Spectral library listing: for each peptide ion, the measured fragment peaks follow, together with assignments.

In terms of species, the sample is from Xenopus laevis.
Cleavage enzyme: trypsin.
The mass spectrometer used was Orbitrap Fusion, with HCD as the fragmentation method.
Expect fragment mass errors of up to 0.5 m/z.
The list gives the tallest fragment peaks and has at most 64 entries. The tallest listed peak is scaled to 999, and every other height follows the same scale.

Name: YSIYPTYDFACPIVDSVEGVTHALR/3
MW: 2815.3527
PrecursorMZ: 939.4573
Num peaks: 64
129.2 254
133.1 176
136.0 399 imm(Y)
175.1 225 y1
181.1 124
233.1 206 b2-H2O
251.1 240 b2
344.2 156
346.1 999 b3-H2O
347.1 160
364.2 317 b3
425.2 164
477.2 258
499.2 138 a4
527.2 170 b4
596.2 127
597.3 203 y5
624.3 193 b5
690.5 172
693.4 133
695.4 128
714.0 180
747.5 181
753.5 405 y7
754.3 189 y7 isotope
798.4 508 y15^2
799.4 242
845.7 128
870.5 170
882.5 466 y8
883.4 200 y8 isotope
884.3 149
896.3 159
902.9 169
911.8 198
930.3 195
983.9 218
1028.2 154
1061.8 198
1068.5 341 y10
1069.5 224 y10 isotope
1085.2 157
1089.2 178
1136.6 235 y21-H2O^2
1137.8 181
1145.9 809 y21^2
1146.8 332
1183.5 582 y11
1184.7 343
1210.8 158
1227.4 195 y22^2
1236.3 120
1259.5 143
1282.6 246 y12
1283.7 190
1303.0 180
1311.0 144
1317.3 166
1397.0 139
1492.7 529 y14
1493.8 662
1494.8 265
1595.8 188 y15
1596.8 187 y15 isotope
P(correct): 0.99

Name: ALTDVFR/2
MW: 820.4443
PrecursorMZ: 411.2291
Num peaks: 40
129.1 84
157.1 999 a2
158.1 176
175.1 337 y1
185.1 217 b2
187.1 101
215.1 52
217.1 114
219.3 38
246.2 37
247.1 37
272.4 27
305.1 221 y2-NH3
306.1 62
316.1 79
322.2 132 y2
323.2 43
366.9 57
404.2 41 y3-NH3
421.2 568 y3
422.2 183 y3 isotope
423.3 25
488.3 41
501.2 18
519.1 35 y4-NH3
536.2 255 y4
537.2 114 y4 isotope
593.3 62
594.3 26
619.3 26
620.3 41 y5-NH3
637.3 745 y5
638.3 471
647.3 179 b6
648.3 101 b6 isotope
718.4 16
732.4 42 y6-H2O
733.3 39
750.4 30 y6
751.3 25
P(correct): 0.99

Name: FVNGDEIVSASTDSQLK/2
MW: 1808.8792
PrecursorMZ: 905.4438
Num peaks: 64
120.2 168
129.1 758 y1-H2O
130.1 252
136.1 553
147.2 395 y1
211.3 208
219.0 560 a2
247.2 223 b2
258.2 256
275.1 259
283.2 217
361.1 212 b3
371.3 299 y3-NH3
374.3 335
388.2 221 y3
397.2 274
398.1 191
416.2 183 y8-H2O^2
438.1 282
475.3 258 y4
487.2 185
488.3 179
497.9 154
529.2 172
532.2 379
533.3 229
583.1 168
584.3 758
585.4 311
631.3 342
671.5 165
674.4 186 y6-NH3
675.5 203
677.2 187
696.4 190
758.3 174 b7-NH3
759.4 316
776.3 179
778.3 217 y7
779.5 325
790.5 270
849.4 262 y8
876.4 275
887.4 246
888.4 524
896.5 305 prec-H2O^2
897.4 308 prec-NH3^2
936.4 786 y9
937.5 633
949.1 233
994.6 234
1018.4 157 y10-NH3
1035.5 999 y10
1036.5 662 y10 isotope
1037.5 154
1148.6 318 y11
1149.5 237 y11 isotope
1167.8 178
1223.5 175
1277.7 238 y12
1278.7 199 y12 isotope
1449.8 155 y14
1451.9 209
1564.8 170
P(correct): 0.98

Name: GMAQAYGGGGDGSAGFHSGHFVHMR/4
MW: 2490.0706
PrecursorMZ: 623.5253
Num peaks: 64
129.1 376
136.1 662 imm(Y)
147.1 381
161.0 186 a2
175.2 260 y1
189.1 290 b2
200.1 469
230.2 364
231.0 285
260.1 221 b3
275.3 198
295.2 374
329.2 388
330.2 300
362.2 402
363.2 526
365.2 293
394.2 354
424.4 203
442.3 182 y7^2 or b5-NH3
443.2 212 y3
459.2 207 b5
477.2 232
499.7 166
535.2 440
554.5 357 y9^2
574.1 354
575.0 362
586.0 304 y17^3
592.2 401
605.2 373 y18^3 or b6-NH3
656.4 473 y11^2
692.0 471 y12^2
727.3 153
735.4 299 y13^2
736.3 191
755.3 198
764.0 999 y14^2
789.3 158
819.3 284
821.6 255 y15^2
850.1 262 y16^2
878.4 353 y17^2
879.2 174
883.4 485 y7
907.1 396 y18^2
908.0 202
935.6 984 y19^2
936.4 475
970.5 300 y8
971.5 235 y8 isotope
1016.7 96
1017.4 108 y20^2
1018.5 102
1046.5 127
1053.1 139
1073.6 113
1107.5 81 y9
1108.5 82
1110.5 90
1121.9 49
1300.5 53
1312.6 89
1451.4 60 y13-H2O
P(correct): 0.99

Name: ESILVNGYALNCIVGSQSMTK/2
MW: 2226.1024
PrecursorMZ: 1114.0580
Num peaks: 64
129.1 381 y1-H2O
130.1 256
136.1 316 imm(Y)
147.1 183 y1
175.2 195
199.1 410 b2-H2O
213.1 263
227.2 241
233.2 171
244.1 283
294.1 167
312.1 563 b3-H2O
330.1 614 b3
331.2 180
384.1 181
415.2 181 a4
425.2 265 b4-H2O
429.1 177
443.1 394 b4
460.3 194
466.2 305 y4
524.3 290 b5-H2O
539.1 185
556.5 175
594.2 233 y5
695.4 246 b7-H2O
732.4 167
738.3 999 y7
739.3 167 y7 isotope
796.3 169
822.6 172
837.4 451 y8
838.4 190 y8 isotope
859.3 187 b8-NH3
885.3 217
931.5 254
935.8 302
947.6 208 b9
961.4 239
962.5 223
1019.2 195
1053.6 313 y10
1074.6 206
1091.6 181
1142.0 196
1150.4 191
1167.5 606 y11
1168.6 257 y11 isotope
1169.5 180
1263.6 228 y12-NH3
1280.7 499 y12
1281.6 216 y12 isotope
1334.4 171
1338.0 196
1351.7 700 y13
1352.6 368 y13 isotope
1353.6 178
1404.7 177
1428.4 216
1515.8 202
1571.7 481 y15
1572.7 242 y15 isotope
1685.8 400 y16
1686.8 330 y16 isotope
P(correct): 0.99

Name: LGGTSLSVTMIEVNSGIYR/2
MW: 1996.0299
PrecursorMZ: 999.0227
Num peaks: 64
129.1 420
136.0 236 imm(Y)
173.2 142
175.1 161 y1
185.2 182
201.1 180
223.2 527
235.1 265
244.2 181
251.1 787
263.0 256
342.1 147
353.2 184
370.1 141
371.2 253
380.2 349
398.2 563 b5-H2O
416.1 147 b5
483.2 199
485.2 161
511.2 279 b6-H2O
548.3 178
595.4 190 y5
598.4 129 b7-H2O
627.3 143
640.3 514
641.3 222
642.0 135
691.3 173 y6-H2O or y12^2
709.3 144 y6
733.5 196
756.3 130
765.5 714
805.3 169
808.4 255 y7
813.1 147
819.5 180
822.0 395
878.9 151
934.5 201
937.4 412 y8
938.4 298 y8 isotope
965.6 212
1040.4 197
1050.5 489 y9
1051.6 294 y9 isotope
1181.5 361 y10
1182.6 406
1183.7 153
1266.1 133
1282.6 999 y11
1283.6 719 y11 isotope
1284.7 278
1306.8 160
1358.7 587
1359.7 494
1360.7 128
1381.6 340 y12
1382.7 304 y12 isotope
1468.7 468 y13
1469.7 622
1470.7 342
1747.9 242
1748.9 198
P(correct): 0.99